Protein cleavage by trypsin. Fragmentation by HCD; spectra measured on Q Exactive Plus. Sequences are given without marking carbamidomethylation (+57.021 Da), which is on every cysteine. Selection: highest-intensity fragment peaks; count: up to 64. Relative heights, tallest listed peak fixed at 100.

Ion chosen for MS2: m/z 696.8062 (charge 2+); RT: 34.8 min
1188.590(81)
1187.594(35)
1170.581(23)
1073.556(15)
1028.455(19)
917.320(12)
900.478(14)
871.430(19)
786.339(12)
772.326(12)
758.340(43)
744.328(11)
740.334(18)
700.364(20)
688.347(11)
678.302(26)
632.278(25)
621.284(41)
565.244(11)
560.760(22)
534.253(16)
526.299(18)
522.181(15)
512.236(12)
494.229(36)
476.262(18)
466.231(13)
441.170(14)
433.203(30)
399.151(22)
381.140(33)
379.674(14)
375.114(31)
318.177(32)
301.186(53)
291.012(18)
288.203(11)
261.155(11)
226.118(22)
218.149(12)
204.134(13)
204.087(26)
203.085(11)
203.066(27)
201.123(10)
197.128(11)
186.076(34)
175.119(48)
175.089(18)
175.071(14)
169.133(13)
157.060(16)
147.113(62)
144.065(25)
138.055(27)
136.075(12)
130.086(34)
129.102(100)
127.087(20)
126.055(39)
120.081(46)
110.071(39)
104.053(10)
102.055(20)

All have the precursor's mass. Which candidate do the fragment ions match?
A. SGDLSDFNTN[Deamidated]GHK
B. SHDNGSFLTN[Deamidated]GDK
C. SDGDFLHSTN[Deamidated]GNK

Answer: C

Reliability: almost certain
Peak assignments: imm H (110.07); imm F (120.08); y1-H2O (129.10); y1-NH3 (130.09); y1 (147.11); a2 (175.07); b2 (203.07); y2 (261.16); y3 (318.18); b4 (375.11); y7++ (379.67); y4 (433.20); internal-HSTN[Deamidated] (441.17); b5 (522.18); y5 (534.25); y6 (621.28); y7-H2O (740.33); a7 (744.33); y7 (758.34); b7 (772.33); y8 (871.43)